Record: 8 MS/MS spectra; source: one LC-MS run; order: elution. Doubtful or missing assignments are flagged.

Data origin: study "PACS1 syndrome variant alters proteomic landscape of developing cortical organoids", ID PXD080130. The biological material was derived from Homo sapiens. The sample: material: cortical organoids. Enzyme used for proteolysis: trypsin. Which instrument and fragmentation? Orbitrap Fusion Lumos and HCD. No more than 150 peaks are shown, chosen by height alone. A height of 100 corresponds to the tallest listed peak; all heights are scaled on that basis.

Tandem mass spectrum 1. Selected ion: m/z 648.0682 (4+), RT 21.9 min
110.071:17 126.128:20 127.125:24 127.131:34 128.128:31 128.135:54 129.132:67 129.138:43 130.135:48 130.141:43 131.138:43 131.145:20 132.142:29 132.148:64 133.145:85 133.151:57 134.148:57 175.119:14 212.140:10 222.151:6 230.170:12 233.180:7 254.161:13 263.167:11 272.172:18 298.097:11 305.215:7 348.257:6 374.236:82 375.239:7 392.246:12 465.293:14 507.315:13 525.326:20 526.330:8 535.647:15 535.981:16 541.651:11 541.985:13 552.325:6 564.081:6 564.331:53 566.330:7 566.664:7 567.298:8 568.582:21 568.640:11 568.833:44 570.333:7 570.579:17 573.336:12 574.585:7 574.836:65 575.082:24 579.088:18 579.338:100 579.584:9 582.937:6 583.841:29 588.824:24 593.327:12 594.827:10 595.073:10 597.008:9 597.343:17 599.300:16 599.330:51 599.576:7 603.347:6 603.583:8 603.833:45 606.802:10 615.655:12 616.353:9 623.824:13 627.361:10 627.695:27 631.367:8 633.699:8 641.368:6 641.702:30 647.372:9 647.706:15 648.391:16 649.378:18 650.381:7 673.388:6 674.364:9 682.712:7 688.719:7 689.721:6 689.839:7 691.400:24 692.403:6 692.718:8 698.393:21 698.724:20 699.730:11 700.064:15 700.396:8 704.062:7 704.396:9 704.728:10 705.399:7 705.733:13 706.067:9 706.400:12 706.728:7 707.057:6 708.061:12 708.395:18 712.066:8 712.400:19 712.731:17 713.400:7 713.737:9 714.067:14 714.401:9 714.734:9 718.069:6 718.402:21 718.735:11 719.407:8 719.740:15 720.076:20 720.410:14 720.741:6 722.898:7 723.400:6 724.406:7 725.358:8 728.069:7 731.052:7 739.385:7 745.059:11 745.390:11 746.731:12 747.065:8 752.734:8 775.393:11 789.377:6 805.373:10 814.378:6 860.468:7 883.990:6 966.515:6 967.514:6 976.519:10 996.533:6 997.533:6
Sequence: (+304.21)-M(+15.99)ET(+79.97)PGASASSLLLPAAS(+79.97)RPPR
Assignment confidence: 0.20
Runners-up: (+304.21)-M(+15.99)ET(+79.97)PGASAS(+79.97)SLLLPAASRPPR [0.10]; (+304.21)-M(+15.99)ET(+79.97)PGASASS(+79.97)LLLPAASRPPR [0.10]; (+304.21)-M(+15.99)ET(+79.97)PGAS(+79.97)ASSLLLPAASRPPR [0.10]
Assigned peaks (best match): reporter ion at 126.128 | reporter ion at 127.125 | reporter ion at 127.131 | reporter ion at 128.128 | reporter ion at 128.135 | reporter ion at 129.132 | reporter ion at 129.138 | reporter ion at 130.135 | reporter ion at 130.141 | reporter ion at 131.138 | reporter ion at 131.145 | reporter ion at 132.142 | reporter ion at 132.148 | reporter ion at 133.145 | reporter ion at 133.151 | reporter ion at 134.148 | y1 at 175.119 | y2-H2O at 254.161 | y4(2+) at 263.167 | y2 at 272.172 | intact tag at 305.215 | y4-H2O at 507.315 | y4 at 525.326 | y4+i at 526.330

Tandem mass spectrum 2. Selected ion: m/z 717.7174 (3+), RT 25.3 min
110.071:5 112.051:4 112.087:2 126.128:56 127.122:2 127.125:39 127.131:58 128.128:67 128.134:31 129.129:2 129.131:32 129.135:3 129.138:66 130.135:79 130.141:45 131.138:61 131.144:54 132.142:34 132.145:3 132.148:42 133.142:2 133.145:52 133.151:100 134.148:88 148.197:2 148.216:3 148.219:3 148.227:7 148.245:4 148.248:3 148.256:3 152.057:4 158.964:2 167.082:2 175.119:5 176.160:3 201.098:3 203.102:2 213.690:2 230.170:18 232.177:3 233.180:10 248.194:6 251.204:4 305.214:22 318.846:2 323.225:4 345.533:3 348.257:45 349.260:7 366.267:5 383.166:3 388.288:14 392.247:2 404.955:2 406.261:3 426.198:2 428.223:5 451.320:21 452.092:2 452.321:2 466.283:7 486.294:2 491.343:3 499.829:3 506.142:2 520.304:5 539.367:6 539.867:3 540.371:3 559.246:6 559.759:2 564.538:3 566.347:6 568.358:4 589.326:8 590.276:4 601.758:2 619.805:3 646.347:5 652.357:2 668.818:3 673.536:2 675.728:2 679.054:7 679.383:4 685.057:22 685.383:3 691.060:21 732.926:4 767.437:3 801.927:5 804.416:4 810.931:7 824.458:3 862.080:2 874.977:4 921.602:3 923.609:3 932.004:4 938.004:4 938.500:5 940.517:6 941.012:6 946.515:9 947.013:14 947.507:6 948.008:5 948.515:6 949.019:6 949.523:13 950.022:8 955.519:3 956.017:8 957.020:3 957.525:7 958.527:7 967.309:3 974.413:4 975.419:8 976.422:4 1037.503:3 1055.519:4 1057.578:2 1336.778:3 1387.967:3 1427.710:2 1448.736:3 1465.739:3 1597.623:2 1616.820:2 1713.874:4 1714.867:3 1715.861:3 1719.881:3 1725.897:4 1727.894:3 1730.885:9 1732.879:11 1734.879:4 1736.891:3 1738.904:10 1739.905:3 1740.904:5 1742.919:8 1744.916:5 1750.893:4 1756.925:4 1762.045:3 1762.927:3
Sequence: (+304.21)-TNS(+79.97)TNNHK(+304.21)DK(+304.21)
Assignment confidence: 0.95
Monoisotopic mass: 2150.1303 Da; Protein match: Neuroplastin (NPTN, Q9Y639); Order not fixed by the main ion series: T4-N6
Assigned peaks: Imm-H at 110.071 | reporter ion at 126.128 | reporter ion at 127.122 | reporter ion at 127.125 | reporter ion at 127.131 | reporter ion at 128.128 | reporter ion at 128.134 | reporter ion at 129.129 | reporter ion at 129.131 | reporter ion at 129.135 | reporter ion at 129.138 | reporter ion at 130.135 | reporter ion at 130.141 | reporter ion at 131.138 | reporter ion at 131.144 | reporter ion at 132.142 | reporter ion at 132.145 | reporter ion at 132.148 | reporter ion at 133.142 | reporter ion at 133.145 | reporter ion at 133.151 | reporter ion at 134.148 | intact tag at 305.214 | b1 at 406.261 | y1 at 451.320 | y1+i at 452.321 | y3(2+) at 499.829 | b2 at 520.304 | y2 at 566.347 | y4(2+) at 568.358 | b3-H3PO4 at 589.326 | p-H3PO4(3+) at 685.057 | y7(2+) at 732.926 | y8-H3PO4(2+) at 767.437 | b9-H3PO4(2+) at 801.927 | b5-H3PO4 at 804.416 | y9-H3PO4(2+) at 824.458 | b7-H3PO4 at 1055.519

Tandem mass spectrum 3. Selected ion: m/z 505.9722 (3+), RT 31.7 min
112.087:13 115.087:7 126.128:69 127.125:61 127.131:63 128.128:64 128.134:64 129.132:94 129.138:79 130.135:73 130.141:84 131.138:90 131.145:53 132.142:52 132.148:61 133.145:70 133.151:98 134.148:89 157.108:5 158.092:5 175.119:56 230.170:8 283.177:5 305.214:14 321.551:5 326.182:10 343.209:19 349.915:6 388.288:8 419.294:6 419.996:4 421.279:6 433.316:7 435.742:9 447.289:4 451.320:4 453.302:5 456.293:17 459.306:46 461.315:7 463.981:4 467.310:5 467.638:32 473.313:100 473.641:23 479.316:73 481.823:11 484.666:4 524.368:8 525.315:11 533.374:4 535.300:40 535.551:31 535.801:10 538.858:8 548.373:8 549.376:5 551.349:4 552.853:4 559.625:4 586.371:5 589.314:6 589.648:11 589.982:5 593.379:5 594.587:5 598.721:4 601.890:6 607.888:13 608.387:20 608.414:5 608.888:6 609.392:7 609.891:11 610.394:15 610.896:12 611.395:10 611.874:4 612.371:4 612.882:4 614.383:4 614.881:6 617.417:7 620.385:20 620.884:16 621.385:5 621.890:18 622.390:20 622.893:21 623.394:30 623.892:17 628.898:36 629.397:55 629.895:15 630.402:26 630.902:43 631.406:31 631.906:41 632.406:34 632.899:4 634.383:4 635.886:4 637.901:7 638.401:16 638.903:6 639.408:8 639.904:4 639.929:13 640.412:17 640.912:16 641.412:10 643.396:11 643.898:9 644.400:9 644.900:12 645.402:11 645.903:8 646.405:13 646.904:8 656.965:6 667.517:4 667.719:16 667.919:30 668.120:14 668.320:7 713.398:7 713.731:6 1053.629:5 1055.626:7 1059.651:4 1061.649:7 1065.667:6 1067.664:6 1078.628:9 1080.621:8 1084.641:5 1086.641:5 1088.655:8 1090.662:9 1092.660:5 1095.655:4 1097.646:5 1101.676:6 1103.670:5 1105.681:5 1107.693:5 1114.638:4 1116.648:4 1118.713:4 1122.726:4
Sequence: (+304.21)-RK(+304.21)S(+79.97)LPAR
Assignment confidence: 0.99
Monoisotopic mass: 1514.8943 Da; Protein match: Phosphatidylinositol-3,5-bisphosphate 3-phosphatase MTMR14 (MTMR14, Q8NCE2); Order not fixed by the main ion series: K2-S3
Assigned peaks: Imm-R-NH3 at 112.087 | reporter ion at 126.128 | reporter ion at 127.125 | reporter ion at 127.131 | reporter ion at 128.128 | reporter ion at 128.134 | reporter ion at 129.132 | reporter ion at 129.138 | reporter ion at 130.135 | reporter ion at 130.141 | reporter ion at 131.138 | reporter ion at 131.145 | reporter ion at 132.142 | reporter ion at 132.148 | reporter ion at 133.145 | reporter ion at 133.151 | reporter ion at 134.148 | y1-H2O at 157.108 | y1-NH3 at 158.092 | y1 at 175.119 | intact tag at 305.214 | y3-NH3 at 326.182 | y3 at 343.209 | a1 at 433.316 | y4 at 456.293 | b1 at 461.315 | p-H3PO4(3+) at 473.313 | y6-H3PO4(2+) at 479.316 | b3-H3PO4(2+) at 481.823 | y5-H3PO4 at 525.315 | b5(2+) at 635.886

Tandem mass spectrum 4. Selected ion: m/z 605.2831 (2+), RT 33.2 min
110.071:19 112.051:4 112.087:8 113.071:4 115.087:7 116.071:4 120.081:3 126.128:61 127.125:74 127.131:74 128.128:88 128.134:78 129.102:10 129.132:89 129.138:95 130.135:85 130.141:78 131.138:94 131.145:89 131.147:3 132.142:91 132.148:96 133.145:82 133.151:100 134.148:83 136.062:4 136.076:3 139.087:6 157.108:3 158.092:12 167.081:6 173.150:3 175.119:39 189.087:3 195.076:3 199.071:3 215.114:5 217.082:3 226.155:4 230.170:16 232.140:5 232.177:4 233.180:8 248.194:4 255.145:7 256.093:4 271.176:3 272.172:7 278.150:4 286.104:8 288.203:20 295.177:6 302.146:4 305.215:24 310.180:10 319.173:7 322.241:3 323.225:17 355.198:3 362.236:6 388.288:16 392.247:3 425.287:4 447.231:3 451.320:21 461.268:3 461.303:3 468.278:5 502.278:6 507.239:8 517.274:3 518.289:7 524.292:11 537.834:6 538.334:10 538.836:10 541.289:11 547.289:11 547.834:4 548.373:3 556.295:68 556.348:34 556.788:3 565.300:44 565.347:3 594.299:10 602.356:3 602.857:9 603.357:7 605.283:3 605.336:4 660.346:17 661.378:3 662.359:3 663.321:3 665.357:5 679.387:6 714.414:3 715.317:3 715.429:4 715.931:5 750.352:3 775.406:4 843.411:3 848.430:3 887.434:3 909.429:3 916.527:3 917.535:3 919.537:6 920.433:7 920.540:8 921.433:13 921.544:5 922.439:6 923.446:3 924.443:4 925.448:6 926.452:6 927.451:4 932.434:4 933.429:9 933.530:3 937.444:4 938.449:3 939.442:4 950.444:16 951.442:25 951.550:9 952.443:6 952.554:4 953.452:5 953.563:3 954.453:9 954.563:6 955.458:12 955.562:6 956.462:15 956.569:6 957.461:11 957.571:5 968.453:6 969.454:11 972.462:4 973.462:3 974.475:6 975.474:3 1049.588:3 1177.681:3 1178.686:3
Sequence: (+304.21)-GSS(+79.97)FQSGR
Assignment confidence: 0.90
Runners-up: (+304.21)-GS(+79.97)SFQSGR [0.10]
Monoisotopic mass: 1208.5512 Da; Protein match: Exocyst complex component 2 (EXOC2, Q96KP1); Order not fixed by the main ion series: S2-S3
Assigned peaks (best match): Imm-R-NH3 at 112.087 | Imm-F at 120.081 | reporter ion at 126.128 | reporter ion at 127.125 | reporter ion at 127.131 | reporter ion at 128.128 | reporter ion at 128.134 | reporter ion at 129.132 | reporter ion at 129.138 | reporter ion at 130.135 | reporter ion at 130.141 | reporter ion at 131.138 | reporter ion at 131.145 | reporter ion at 131.147 | reporter ion at 132.142 | reporter ion at 132.148 | reporter ion at 133.145 | reporter ion at 133.151 | reporter ion at 134.148 | y1-H2O at 157.108 | y1-NH3 at 158.092 | y1 at 175.119 | y2-NH3 at 215.114 | y2 at 232.140 | y3-NH3 at 302.146 | intact tag at 305.215 | y3 at 319.173 | b1 at 362.236 | y4 at 447.231 | b3-H3PO4 at 518.289 | p-H3PO4(2+) at 556.295 | y5 at 594.299 | p(2+) at 605.283 | y6-H3PO4 at 663.321 | b4-H3PO4 at 665.357 | y7-H3PO4 at 750.352

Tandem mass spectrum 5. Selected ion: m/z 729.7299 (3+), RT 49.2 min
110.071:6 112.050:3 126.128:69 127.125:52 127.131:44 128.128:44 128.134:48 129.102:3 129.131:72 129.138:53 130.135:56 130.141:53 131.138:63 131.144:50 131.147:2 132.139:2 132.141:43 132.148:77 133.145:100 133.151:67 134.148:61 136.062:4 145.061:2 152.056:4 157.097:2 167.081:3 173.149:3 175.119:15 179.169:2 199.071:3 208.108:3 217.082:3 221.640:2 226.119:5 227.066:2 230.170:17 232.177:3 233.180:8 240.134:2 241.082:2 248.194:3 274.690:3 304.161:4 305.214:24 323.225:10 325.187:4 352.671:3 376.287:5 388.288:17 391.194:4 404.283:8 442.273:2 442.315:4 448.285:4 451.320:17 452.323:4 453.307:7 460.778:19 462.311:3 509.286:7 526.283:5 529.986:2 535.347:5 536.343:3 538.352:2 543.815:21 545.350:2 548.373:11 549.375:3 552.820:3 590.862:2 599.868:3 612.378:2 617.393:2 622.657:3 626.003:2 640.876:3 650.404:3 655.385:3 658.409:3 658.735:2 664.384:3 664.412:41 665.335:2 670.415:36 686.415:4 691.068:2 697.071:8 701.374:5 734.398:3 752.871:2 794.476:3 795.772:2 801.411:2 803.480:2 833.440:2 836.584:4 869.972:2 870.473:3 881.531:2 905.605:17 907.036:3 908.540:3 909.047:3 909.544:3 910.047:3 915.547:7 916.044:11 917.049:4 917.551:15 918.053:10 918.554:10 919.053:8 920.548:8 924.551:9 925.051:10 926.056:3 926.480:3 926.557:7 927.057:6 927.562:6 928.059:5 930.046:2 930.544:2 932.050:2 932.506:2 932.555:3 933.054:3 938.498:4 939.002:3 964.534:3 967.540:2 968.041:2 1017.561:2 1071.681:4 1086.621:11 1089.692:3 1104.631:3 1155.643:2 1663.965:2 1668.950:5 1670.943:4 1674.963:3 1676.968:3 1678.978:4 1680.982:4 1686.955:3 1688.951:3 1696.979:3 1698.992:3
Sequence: (+304.21)-VK(+304.21)S(+79.97)PS(+79.97)PK(+304.21)SER
Assignment confidence: 0.99
Monoisotopic mass: 2186.1683 Da; Protein match: U2 snRNP-associated SURP motif-containing protein (U2SURP, O15042); Order not fixed by the main ion series: S3-S5, P6-K7
Assigned peaks: reporter ion at 126.128 | reporter ion at 127.125 | reporter ion at 127.131 | reporter ion at 128.128 | reporter ion at 128.134 | reporter ion at 129.131 | reporter ion at 129.138 | reporter ion at 130.135 | reporter ion at 130.141 | reporter ion at 131.138 | reporter ion at 131.144 | reporter ion at 131.147 | reporter ion at 132.139 | reporter ion at 132.141 | reporter ion at 132.148 | reporter ion at 133.145 | reporter ion at 133.151 | reporter ion at 134.148 | y1 at 175.119 | y2 at 304.161 | intact tag at 305.214 | a1 at 376.287 | y3 at 391.194 | b1 at 404.283 | b3-H3PO4(2+) at 453.307 | y5(2+) at 460.778 | y7-H3PO4(2+) at 543.815 | internal PK(+304.21)S at 617.393 | p-H3PO4(3+) at 697.071 | b2 at 836.584 | b3-H3PO4 at 905.605 | y5 at 920.548 | y7-H3PO4 at 1086.621

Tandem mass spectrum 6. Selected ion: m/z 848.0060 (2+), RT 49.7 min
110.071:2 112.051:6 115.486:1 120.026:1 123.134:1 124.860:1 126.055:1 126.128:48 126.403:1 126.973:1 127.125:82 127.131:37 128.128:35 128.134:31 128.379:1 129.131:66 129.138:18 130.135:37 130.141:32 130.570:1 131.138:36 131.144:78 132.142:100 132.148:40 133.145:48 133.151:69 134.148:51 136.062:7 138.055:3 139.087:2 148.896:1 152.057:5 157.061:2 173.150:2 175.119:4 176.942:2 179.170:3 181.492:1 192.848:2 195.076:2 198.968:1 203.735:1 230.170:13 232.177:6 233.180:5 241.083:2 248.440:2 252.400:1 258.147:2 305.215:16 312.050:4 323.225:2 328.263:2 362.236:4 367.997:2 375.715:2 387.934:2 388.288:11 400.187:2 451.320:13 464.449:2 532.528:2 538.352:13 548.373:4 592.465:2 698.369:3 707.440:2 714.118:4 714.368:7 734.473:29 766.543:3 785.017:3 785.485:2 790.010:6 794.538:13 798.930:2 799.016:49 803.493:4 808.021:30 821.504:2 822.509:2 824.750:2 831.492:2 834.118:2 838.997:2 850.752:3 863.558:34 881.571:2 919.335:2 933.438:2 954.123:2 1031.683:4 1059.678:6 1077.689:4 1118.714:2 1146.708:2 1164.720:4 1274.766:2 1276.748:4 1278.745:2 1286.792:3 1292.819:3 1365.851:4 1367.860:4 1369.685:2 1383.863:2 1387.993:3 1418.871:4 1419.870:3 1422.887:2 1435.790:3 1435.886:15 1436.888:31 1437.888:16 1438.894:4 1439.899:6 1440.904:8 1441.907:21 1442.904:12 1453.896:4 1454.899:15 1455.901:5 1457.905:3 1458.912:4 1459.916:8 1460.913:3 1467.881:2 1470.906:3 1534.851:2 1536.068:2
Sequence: (+304.21)-GK(+304.21)S(+79.97)PVSK(+304.21)
Assignment confidence: 0.99
Monoisotopic mass: 1693.9950 Da; Protein match: Neurofilament medium polypeptide (NEFM, P07197); Order not fixed by the main ion series: P4-V5
Assigned peaks: reporter ion at 126.128 | reporter ion at 127.125 | reporter ion at 127.131 | reporter ion at 128.128 | reporter ion at 128.134 | reporter ion at 129.131 | reporter ion at 129.138 | reporter ion at 130.135 | reporter ion at 130.141 | reporter ion at 131.138 | reporter ion at 131.144 | reporter ion at 132.142 | reporter ion at 132.148 | reporter ion at 133.145 | reporter ion at 133.151 | reporter ion at 134.148 | intact tag at 305.215 | b1 at 362.236 | y1 at 451.320 | y2 at 538.352 | y4 at 734.473 | a2 at 766.543 | b2 at 794.538 | p-H3PO4(2+) at 799.016 | y5-H3PO4 at 803.493 | p-H2O(2+) at 838.997 | b3-H3PO4 at 863.558 | b5-H3PO4 at 1059.678 | b6-H3PO4 at 1146.708

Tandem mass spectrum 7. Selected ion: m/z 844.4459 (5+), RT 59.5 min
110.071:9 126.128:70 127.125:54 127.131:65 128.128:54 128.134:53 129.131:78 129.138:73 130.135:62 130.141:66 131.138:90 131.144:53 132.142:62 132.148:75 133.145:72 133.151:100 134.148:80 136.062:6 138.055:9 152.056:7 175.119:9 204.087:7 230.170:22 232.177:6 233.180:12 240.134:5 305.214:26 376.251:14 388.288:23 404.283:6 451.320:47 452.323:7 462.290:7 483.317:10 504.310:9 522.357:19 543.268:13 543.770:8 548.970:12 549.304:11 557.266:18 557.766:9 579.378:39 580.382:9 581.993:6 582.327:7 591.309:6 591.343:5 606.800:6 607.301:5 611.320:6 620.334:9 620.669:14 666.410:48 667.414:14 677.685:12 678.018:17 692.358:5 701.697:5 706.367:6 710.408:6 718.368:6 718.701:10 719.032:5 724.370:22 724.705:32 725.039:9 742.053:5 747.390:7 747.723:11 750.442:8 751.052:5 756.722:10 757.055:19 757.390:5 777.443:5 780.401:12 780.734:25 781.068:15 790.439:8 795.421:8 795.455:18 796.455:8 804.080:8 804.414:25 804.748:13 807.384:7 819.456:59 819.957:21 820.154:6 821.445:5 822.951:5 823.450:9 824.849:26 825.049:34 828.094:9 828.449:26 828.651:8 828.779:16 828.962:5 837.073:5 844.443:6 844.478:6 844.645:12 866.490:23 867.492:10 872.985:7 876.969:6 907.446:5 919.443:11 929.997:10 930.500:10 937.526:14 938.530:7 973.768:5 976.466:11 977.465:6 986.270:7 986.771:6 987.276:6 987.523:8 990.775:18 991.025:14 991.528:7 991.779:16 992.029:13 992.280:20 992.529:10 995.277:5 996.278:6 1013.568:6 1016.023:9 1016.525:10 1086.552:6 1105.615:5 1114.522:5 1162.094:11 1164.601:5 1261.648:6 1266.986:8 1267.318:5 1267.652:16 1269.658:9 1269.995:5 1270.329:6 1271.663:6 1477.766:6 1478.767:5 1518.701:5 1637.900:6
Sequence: (+304.21)-VEK(+304.21)PGGQDK(+304.21)GSQEDDPAATQRPPS(+79.97)NGGAK(+304.21)
Assignment confidence: 0.50
Runners-up: (+304.21)-VEK(+304.21)PGGQDK(+304.21)GSQEDDPAAT(+79.97)QRPPSNGGAK(+304.21) [0.35]
Protein match: Transcription factor 20 (TCF20, Q9UGU0)
Assigned peaks (best match): reporter ion at 126.128 | reporter ion at 127.125 | reporter ion at 127.131 | reporter ion at 128.128 | reporter ion at 128.134 | reporter ion at 129.131 | reporter ion at 129.138 | reporter ion at 130.135 | reporter ion at 130.141 | reporter ion at 131.138 | reporter ion at 131.144 | reporter ion at 132.142 | reporter ion at 132.148 | reporter ion at 133.145 | reporter ion at 133.151 | reporter ion at 134.148 | internal PAA at 240.134 | intact tag at 305.214 | b1 at 404.283 | y1 at 451.320 | y1+i at 452.323 | b3(2+) at 483.317 | y2 at 522.357 | y3 at 579.378 | y3+i at 580.382 | b8(2+) at 710.408 | y5 at 750.442 | p-H3PO4(5+) at 824.849 | p-H3PO4(5+)+i at 825.049 | b15(3+) at 828.449 | b15(3+)+i at 828.779 | p(5+) at 844.443 | p(5+)+i at 844.645 | y15-H3PO4(2+) at 876.969 | y8-H3PO4 at 1013.568 | y9 at 1267.652 | y14-H3PO4 at 1637.900

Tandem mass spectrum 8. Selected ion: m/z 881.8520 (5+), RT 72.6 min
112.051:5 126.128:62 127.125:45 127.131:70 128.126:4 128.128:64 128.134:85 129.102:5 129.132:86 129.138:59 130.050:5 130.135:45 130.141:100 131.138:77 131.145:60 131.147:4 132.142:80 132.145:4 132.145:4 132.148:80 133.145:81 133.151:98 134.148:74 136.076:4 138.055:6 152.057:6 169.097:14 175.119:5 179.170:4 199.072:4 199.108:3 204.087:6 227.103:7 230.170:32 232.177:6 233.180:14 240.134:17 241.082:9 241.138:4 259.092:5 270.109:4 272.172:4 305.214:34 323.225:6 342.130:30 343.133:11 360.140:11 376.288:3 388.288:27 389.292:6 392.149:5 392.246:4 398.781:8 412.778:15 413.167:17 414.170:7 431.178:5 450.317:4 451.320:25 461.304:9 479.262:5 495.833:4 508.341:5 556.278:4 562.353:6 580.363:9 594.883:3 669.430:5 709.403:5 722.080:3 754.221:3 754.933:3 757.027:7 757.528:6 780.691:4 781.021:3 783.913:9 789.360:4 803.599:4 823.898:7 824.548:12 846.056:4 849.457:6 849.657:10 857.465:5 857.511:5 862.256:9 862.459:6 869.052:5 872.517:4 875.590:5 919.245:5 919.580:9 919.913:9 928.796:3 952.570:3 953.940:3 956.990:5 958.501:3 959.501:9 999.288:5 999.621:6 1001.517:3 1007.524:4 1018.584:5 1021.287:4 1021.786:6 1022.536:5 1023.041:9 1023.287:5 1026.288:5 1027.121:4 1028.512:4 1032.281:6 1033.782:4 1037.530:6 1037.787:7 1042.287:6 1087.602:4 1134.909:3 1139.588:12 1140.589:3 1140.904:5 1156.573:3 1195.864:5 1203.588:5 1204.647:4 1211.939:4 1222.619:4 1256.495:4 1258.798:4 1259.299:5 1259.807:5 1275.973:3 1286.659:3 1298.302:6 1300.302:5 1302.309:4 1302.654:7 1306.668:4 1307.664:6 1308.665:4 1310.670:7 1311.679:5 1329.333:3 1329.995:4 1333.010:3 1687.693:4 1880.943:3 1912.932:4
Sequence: (+304.21)-SK(+304.21)PPPTY(+79.97)ESEEEDK(+304.21)C(+57.02)K(+304.21)PM(+15.99)SYEEK(+304.21)
Assignment confidence: 0.50
Runners-up: (+304.21)-SK(+304.21)PPPTYES(+79.97)EEEDK(+304.21)C(+57.02)K(+304.21)PM(+15.99)SYEEK(+304.21) [0.20]; (+304.21)-SK(+304.21)PPPT(+79.97)YESEEEDK(+304.21)C(+57.02)K(+304.21)PM(+15.99)SYEEK(+304.21) [0.20]
Protein match: Bromodomain-containing protein 4 (BRD4, O60885)
Assigned peaks (best match): reporter ion at 126.128 | reporter ion at 127.125 | reporter ion at 127.131 | reporter ion at 128.126 | reporter ion at 128.128 | reporter ion at 128.134 | reporter ion at 129.132 | reporter ion at 129.138 | reporter ion at 130.135 | reporter ion at 130.141 | reporter ion at 131.138 | reporter ion at 131.145 | reporter ion at 131.147 | reporter ion at 132.142 | reporter ion at 132.145 | reporter ion at 132.145 | reporter ion at 132.148 | reporter ion at 133.145 | reporter ion at 133.151 | reporter ion at 134.148 | Imm-Y at 136.076 | intact tag at 305.214 | b1 at 392.246 | b2(2+) at 412.778 | y1 at 451.320 | b3(2+) at 461.304 | y2-H2O at 562.353 | y2 at 580.363 | y3 at 709.403 | y22(5+) at 803.599 | b2 at 824.548 | p-H3PO4(5+) at 862.256 | p-H3PO4(5+)+i at 862.459 | p-CH4SO(5+) at 869.052 | y5 at 959.501 | y7-CH4SO at 1139.588 | y7-CH4SO+i at 1140.589 | y7 at 1203.588 | b21(3+) at 1275.973